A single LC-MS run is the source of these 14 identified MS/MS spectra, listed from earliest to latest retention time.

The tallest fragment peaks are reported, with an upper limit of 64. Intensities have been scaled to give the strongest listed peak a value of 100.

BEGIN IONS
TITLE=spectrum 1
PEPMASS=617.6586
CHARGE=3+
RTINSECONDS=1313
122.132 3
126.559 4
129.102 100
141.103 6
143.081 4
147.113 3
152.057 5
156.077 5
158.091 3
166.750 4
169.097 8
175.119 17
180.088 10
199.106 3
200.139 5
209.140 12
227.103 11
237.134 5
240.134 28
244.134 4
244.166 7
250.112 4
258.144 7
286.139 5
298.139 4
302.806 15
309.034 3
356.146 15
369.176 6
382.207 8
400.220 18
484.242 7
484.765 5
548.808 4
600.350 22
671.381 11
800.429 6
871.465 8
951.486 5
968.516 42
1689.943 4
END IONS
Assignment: AAKEPEEKPAEAPAKER
Confidence: 99%
Close rivals: none found
Ion assignments:
175.12	y1
600.35	y5
671.38	y6
800.43	y7
871.47	y8
968.52	y9
484.77	y9(2+)
548.81	y10(2+)
143.08	b2
400.22	b4
158.09	y1-NH3
951.49	y9-NH3
382.21	b4-H2O
240.13	b5-H2O(2+)
369.18	b7-H2O(2+)
141.10	int PA-CO
169.10	int PA
199.11	int EP-CO
200.14	int AK
227.10	int EP
258.14	int KE
298.14	int PAE
356.15	int EPE
484.24	int KEPE

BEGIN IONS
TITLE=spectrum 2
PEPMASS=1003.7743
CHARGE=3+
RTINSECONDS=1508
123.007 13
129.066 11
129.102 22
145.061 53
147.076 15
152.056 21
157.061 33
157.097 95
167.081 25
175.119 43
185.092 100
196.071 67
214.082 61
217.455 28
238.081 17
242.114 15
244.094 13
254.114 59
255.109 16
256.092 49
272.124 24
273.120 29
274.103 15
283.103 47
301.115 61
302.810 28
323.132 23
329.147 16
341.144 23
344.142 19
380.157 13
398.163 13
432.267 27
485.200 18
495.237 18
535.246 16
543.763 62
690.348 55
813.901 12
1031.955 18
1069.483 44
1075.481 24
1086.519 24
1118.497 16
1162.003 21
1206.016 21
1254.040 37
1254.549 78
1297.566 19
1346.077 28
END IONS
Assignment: GSSSPSPSSSSSGGGPSYQNQPPSDEETRR
Confidence: 90%
Close rivals: none found
Ion assignments:
175.12	y1
432.27	y3
690.35	y5
495.24	y8(2+)
1086.52	y9
543.76	y9(2+)
1118.50	y21(2+)
1162.00	y22(2+)
1254.04	y24(2+)
1297.57	y25(2+)
1346.08	y26(2+)
145.06	b2
1069.48	y9-NH3
535.25	y9-NH3(2+)
214.08	b3-H2O
301.12	b4-H2O
398.16	b5-H2O
485.20	b6-H2O
242.11	int GPS
254.11	int SSP-H2O
272.12	int SSP
1254.55	y24(2+)+i

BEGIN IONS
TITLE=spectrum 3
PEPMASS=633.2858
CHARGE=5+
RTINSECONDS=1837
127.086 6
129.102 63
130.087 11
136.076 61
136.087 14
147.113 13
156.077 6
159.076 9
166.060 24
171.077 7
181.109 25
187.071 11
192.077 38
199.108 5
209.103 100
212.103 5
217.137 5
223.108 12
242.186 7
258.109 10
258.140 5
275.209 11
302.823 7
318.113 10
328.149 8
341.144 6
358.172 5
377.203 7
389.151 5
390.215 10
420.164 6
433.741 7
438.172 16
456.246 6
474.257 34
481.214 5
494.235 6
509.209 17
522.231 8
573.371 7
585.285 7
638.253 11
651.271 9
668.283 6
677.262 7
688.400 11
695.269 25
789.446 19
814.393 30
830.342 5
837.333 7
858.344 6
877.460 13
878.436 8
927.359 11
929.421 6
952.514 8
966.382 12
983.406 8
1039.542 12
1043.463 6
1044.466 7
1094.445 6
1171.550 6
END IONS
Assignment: AHPSEAHEGEEQTSADAMIKNDPNEPTEK
Confidence: 90%
Close rivals: none found
Ion assignments:
147.11	y1
377.20	y3
474.26	y4
814.39	y7
929.42	y8
1043.46	y9
1171.55	y10
209.10	b2
522.23	b5
129.10	y1-H2O
130.09	y1-NH3
456.25	y4-H2O
585.29	y5-H2O
181.11	a2
494.24	a5
258.11	int ADA
318.11	int DAM
328.15	int EPT
341.14	int PNE
358.17	int KND
389.15	int ADAM
651.27	int PSEAHE
1044.47	y9+i

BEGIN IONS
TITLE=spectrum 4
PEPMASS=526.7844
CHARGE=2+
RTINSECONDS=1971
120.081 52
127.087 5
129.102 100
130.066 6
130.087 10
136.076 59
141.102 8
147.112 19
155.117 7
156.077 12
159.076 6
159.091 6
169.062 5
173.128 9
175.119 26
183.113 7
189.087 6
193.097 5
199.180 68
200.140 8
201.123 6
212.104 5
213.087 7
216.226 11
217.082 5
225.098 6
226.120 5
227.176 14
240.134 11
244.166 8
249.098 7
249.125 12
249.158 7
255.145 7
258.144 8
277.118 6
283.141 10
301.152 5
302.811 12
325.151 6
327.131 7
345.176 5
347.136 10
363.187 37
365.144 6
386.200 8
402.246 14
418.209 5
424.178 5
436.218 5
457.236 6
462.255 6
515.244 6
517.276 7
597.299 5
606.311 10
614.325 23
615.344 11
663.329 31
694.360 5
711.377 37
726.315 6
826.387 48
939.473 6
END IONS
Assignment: IIYGGSVSEK
Confidence: 99%
Close rivals: none found
Ion assignments:
147.11	y1
363.19	y3
462.26	y4
606.31	y6
663.33	y7
826.39	y8
939.47	y9
227.18	b2
129.10	y1-H2O
130.09	y1-NH3
258.14	y2-H2O
345.18	y3-H2O
199.18	a2
301.15	int GGSV
365.14	int YGGS
136.08	imm Y

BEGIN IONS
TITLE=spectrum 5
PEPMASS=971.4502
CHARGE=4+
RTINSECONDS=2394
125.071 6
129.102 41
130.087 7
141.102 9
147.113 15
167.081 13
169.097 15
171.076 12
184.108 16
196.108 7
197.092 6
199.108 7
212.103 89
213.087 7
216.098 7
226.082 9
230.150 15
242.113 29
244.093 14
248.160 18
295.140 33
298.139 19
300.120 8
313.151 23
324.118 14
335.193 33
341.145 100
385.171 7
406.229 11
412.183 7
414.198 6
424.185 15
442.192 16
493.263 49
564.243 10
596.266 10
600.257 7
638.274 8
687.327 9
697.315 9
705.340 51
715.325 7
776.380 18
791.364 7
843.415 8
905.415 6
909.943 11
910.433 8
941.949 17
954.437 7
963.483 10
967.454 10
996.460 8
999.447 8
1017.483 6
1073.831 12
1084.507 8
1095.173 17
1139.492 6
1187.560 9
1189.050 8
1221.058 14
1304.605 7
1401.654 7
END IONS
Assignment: ASTPNEPAESGTATKGSEAVDSTLGRASASM[Oxidation]EAPDSASTK
Confidence: 90%
Close rivals: none found
Ion assignments:
147.11	y1
248.16	y2
335.19	y3
406.23	y4
493.26	y5
705.34	y7
776.38	y8
905.42	y9
1139.49	y11
791.36	y16(2+)
941.95	y19(2+)
999.45	y20(2+)
1084.51	y22(2+)
1221.06	y25(2+)
1095.17	y34(3+)
600.26	b6
697.32	b7
129.10	y1-H2O
130.09	y1-NH3
230.15	y2-H2O
687.33	y7-H2O
909.94	y19-CH4SO(2+)
967.45	y20-CH4SO(2+)
242.11	b3-H2O
295.14	int TPN-H2O
298.14	int EPA
300.12	int PDS
313.15	int TPN
341.15	int PNE
385.17	int PAES
412.18	int NEPA
442.19	int TPNE
638.27	int PNEPAE

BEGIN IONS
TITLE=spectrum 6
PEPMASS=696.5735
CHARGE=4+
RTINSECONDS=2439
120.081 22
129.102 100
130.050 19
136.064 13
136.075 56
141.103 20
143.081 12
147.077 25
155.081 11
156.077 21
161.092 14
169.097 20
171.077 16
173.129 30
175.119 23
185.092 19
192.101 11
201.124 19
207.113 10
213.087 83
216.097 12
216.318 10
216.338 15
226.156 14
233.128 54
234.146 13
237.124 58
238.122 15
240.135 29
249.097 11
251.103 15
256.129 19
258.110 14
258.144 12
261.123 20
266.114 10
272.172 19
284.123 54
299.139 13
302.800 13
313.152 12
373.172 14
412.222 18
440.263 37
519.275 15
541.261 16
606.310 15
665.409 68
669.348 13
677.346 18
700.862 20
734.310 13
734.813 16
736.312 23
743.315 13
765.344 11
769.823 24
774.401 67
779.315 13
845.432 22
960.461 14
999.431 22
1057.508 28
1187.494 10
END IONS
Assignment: STSSAAGHYHMGPGGSAVAPDAPASGVEKS
Confidence: 90%
Close rivals: none found
Ion assignments:
234.15	y2
519.28	y5
606.31	y6
677.35	y7
774.40	y8
845.43	y9
960.46	y10
1057.51	y11
999.43	b10
1187.49	b12
743.32	b16(2+)
171.08	b2-H2O
258.11	b3-H2O
734.31	b16-H2O(2+)
769.82	b17-H2O(2+)
161.09	a2
216.10	int GSA
240.14	int APA
256.13	int PAS
258.14	int SAV
284.12	int APD
313.15	int PASG
373.17	int SGVE
412.22	int PASGV
541.26	int PASGVE
136.08	imm Y
734.81	b16-H2O(2+)+i

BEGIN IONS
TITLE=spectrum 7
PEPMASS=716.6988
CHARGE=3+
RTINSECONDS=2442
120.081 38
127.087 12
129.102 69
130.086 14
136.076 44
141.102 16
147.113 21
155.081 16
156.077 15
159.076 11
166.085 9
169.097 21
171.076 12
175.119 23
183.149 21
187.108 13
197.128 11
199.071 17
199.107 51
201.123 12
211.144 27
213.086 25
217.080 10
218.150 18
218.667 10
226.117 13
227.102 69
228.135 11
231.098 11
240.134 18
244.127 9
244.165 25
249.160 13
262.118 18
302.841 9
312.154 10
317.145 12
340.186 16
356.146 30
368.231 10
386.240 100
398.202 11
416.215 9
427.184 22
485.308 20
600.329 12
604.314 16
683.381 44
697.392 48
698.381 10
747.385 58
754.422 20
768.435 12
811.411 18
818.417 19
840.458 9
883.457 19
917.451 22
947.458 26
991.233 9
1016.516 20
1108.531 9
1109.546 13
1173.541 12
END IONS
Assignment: LPEPGDKQVDTEAAPDVPAAK
Confidence: 90%
Close rivals: none found
Ion assignments:
147.11	y1
218.15	y2
386.24	y4
485.31	y5
697.39	y7
211.14	b2
340.19	b3
129.10	y1-H2O
130.09	y1-NH3
201.12	y2-NH3
368.23	y4-H2O
183.15	a2
240.13	int AAP
312.15	int PDV
398.20	int PGDK

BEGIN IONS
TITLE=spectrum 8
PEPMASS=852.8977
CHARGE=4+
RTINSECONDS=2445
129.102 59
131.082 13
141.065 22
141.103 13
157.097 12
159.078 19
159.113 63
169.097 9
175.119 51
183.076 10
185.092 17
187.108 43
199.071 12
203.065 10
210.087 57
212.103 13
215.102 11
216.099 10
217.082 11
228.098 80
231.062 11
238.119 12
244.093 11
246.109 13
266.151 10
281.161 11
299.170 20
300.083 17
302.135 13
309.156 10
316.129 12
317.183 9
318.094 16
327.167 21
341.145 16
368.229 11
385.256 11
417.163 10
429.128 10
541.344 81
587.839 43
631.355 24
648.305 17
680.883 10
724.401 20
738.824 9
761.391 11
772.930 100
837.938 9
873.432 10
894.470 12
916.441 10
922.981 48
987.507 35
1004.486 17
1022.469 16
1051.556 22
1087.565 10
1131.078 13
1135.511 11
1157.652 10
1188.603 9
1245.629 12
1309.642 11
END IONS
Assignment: GTSVDDSEGADDSAKEGNEPSVSPPPARDGVPIR
Confidence: 99%
Close rivals: none found
Ion assignments:
175.12	y1
385.26	y3
541.34	y5
587.84	y11(2+)
631.36	y12(2+)
680.88	y13(2+)
724.40	y14(2+)
772.93	y15(2+)
894.47	y17(2+)
922.98	y18(2+)
987.51	y19(2+)
1051.56	y20(2+)
1245.63	y24(2+)
1309.64	y26(2+)
873.43	y26(3+)
916.44	y27(3+)
159.08	b2
246.11	b3
368.23	y3-NH3
1157.65	y11-NH3
141.07	b2-H2O
228.10	b3-H2O
327.17	b4-H2O
131.08	a2
129.10	int GV-CO
141.10	int PA-CO
157.10	int GV
159.11	int SV-CO
169.10	int PA
185.09	int PS
187.11	int SV
199.07	int SE-H2O
203.07	int DS
215.10	int VD
216.10	int NE-CO
217.08	int SE
231.06	int DD
244.09	int NE
266.15	int PPA
300.08	int DDS-H2O
302.14	int SVD
318.09	int DDS
341.15	int NEP
417.16	int SVDD

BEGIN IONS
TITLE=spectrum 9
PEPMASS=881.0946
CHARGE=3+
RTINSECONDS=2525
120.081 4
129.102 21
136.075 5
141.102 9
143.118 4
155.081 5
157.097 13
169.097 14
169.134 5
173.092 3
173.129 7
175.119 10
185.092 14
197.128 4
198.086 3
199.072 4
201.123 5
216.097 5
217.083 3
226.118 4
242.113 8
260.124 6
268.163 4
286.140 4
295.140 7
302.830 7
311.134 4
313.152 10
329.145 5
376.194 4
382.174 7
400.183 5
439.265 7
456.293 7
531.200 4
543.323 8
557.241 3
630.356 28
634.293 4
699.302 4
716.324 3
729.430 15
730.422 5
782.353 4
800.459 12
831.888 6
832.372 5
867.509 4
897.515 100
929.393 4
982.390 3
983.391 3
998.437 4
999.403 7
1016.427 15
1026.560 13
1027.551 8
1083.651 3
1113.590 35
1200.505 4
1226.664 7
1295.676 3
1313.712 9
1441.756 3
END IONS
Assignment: SPGSSDKENNPSQSLSEPAVSSPLAR
Confidence: 99%
Close rivals: none found
Ion assignments:
175.12	y1
456.29	y4
543.32	y5
630.36	y6
729.43	y7
800.46	y8
897.52	y9
1026.56	y10
1113.59	y11
1226.66	y12
1313.71	y13
1441.76	y14
185.09	b2
242.11	b3
329.15	b4
531.20	b6
1016.43	b10
557.24	b11(2+)
1200.51	b12
439.27	y4-NH3
1295.68	y13-H2O
311.13	b4-H2O
999.40	b10-NH3
699.30	b14-H2O(2+)
157.10	a2
141.10	int PA-CO
155.08	int PG
169.10	int PA
173.13	int SL-CO
198.09	int SQ-H2O
199.07	int SE-H2O
201.12	int SL
216.10	int SQ
217.08	int SE
268.16	int PAV
295.14	int PSQ-H2O
313.15	int PSQ
400.18	int PSQS

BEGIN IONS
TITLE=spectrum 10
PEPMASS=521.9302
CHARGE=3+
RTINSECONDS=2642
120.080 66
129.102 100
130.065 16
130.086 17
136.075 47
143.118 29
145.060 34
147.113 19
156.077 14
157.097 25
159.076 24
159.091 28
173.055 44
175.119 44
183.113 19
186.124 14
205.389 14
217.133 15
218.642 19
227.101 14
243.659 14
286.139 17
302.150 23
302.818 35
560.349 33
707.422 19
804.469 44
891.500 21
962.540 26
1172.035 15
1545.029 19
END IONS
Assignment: DGGSGEVASPFGSLKR
Confidence: 90%
Close rivals: none found
Ion assignments:
175.12	y1
560.35	y5
707.42	y6
804.47	y7
891.50	y8
962.54	y9
173.06	b2
145.06	a2
286.14	int GEV
302.15	int PFG
120.08	imm F

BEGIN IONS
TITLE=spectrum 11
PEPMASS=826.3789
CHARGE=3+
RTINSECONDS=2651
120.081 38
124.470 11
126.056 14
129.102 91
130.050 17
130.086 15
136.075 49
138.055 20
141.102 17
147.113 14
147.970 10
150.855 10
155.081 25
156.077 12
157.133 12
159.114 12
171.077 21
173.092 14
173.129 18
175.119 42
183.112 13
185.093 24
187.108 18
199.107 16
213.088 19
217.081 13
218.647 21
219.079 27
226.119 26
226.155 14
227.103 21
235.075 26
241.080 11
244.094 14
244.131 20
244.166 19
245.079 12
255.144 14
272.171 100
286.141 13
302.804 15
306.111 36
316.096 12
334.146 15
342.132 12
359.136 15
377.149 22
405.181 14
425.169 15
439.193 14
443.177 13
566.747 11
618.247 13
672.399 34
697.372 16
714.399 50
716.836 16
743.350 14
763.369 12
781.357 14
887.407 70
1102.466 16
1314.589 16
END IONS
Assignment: VSM[Oxidation]AAIDPDETPEFEDGQTRPR
Confidence: 90%
Close rivals: none found
Ion assignments:
175.12	y1
272.17	y2
714.40	y6
716.84	y12(2+)
781.36	y13(2+)
887.41	y15(2+)
187.11	b2
334.15	b3
405.18	b4
255.14	y2-NH3
697.37	y6-NH3
159.11	a2
306.11	int SM[Oxidation]A
342.13	int PDE
377.15	int SM[Oxidation]AA
443.18	int PDET
120.08	imm F

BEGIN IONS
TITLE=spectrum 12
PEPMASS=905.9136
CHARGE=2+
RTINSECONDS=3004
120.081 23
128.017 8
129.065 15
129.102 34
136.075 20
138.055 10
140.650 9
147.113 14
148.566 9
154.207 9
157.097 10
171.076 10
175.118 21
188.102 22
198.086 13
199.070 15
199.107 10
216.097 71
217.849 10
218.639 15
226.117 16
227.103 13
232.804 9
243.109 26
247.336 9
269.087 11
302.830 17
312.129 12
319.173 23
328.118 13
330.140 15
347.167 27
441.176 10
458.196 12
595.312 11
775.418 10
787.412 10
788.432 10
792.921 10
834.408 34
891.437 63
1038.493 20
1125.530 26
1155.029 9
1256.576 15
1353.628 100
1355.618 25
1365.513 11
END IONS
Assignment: NTNQPMSFGPSSMLGSR
Confidence: 99%
Close rivals: none found
Ion assignments:
175.12	y1
319.17	y3
834.41	y8
891.44	y9
1038.49	y10
1125.53	y11
1256.58	y12
1353.63	y13
216.10	b2
330.14	b3
458.20	b4
198.09	b2-H2O
199.07	b2-NH3
312.13	b3-H2O
441.18	b4-NH3
188.10	a2
226.12	int QP
243.11	int NQ
120.08	imm F

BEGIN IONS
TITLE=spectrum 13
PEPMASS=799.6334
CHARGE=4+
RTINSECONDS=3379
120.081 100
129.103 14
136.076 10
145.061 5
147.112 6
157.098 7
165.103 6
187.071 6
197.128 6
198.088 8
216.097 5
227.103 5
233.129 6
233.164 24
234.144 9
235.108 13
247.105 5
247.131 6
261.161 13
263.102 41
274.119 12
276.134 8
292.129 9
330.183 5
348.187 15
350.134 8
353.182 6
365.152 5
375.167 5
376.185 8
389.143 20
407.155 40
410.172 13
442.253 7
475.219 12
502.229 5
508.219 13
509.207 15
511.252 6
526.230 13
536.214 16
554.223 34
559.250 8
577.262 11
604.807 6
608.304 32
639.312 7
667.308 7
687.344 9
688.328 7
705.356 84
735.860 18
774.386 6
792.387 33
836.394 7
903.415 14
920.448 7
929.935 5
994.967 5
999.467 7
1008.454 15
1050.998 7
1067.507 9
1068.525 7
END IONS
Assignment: ERRPGIEGGNAAFDSGGEGTGLFQSPPYNSK
Confidence: 90%
Close rivals: none found
Ion assignments:
147.11	y1
234.14	y2
348.19	y3
511.25	y4
608.30	y5
705.36	y6
353.18	y6(2+)
792.39	y7
920.45	y8
1067.51	y9
442.25	b3
604.81	b12(2+)
735.86	b14(2+)
836.39	b17(2+)
1008.45	b21(2+)
129.10	y1-H2O
330.18	y3-H2O
687.34	y6-H2O
688.33	y6-NH3
774.39	y7-H2O
903.42	y8-NH3
999.47	b21-H2O(2+)
145.06	int SG
187.07	int EG
198.09	int QS-H2O
216.10	int QS
233.16	int LF-CO
235.11	int FD-CO
261.16	int LF
263.10	int FD
276.13	int FQ
350.13	int FDS
375.17	int PYN
407.16	int FDSG
559.25	int PPYNS
120.08	imm F
136.08	imm Y

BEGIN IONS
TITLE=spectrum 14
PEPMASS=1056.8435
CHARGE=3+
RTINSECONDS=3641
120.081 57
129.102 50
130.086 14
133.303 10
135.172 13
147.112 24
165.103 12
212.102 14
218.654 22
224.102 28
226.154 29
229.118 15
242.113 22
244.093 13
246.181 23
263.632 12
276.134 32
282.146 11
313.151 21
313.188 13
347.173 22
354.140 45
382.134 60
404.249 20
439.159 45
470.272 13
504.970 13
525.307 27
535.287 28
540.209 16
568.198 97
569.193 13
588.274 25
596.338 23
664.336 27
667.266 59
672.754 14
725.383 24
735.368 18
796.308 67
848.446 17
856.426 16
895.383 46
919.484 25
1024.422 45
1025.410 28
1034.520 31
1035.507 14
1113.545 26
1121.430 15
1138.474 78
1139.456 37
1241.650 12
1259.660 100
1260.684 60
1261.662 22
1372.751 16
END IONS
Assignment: [Acetyl]-SDHGEVEVENPSGAFQALPKDALAEMGTVK
Confidence: 99%
Close rivals: none found
Ion assignments:
147.11	y1
246.18	y2
404.25	y4
535.29	y5
664.34	y6
735.37	y7
848.45	y8
919.48	y9
1034.52	y10
1259.66	y12
1372.75	y13
382.13	b3
439.16	b4
568.20	b5
667.27	b6
796.31	b7
895.38	b8
1024.42	b9
1138.47	b10
129.10	y1-H2O
130.09	y1-NH3
1241.65	y12-H2O
1121.43	b10-NH3
354.14	a3
212.10	int NP
224.10	int PSG-H2O
226.15	int PK
229.12	int EV
242.11	int PSG
244.09	int EN
276.13	int FQ
313.15	int PSGA
313.19	int QAL
347.17	int AFQ
588.27	int PSGAFQ
596.34	int PKDALA
120.08	imm F

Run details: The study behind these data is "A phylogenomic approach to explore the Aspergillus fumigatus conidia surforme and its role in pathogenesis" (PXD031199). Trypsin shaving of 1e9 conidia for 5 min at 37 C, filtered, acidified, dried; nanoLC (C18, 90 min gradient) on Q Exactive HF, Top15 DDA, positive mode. Conditions of this sample: material: conidial surface peptides (trypsin shaving); medium: potato dextrose agar. Proteins were digested with trypsin. The spectra were recorded on Q Exactive HF.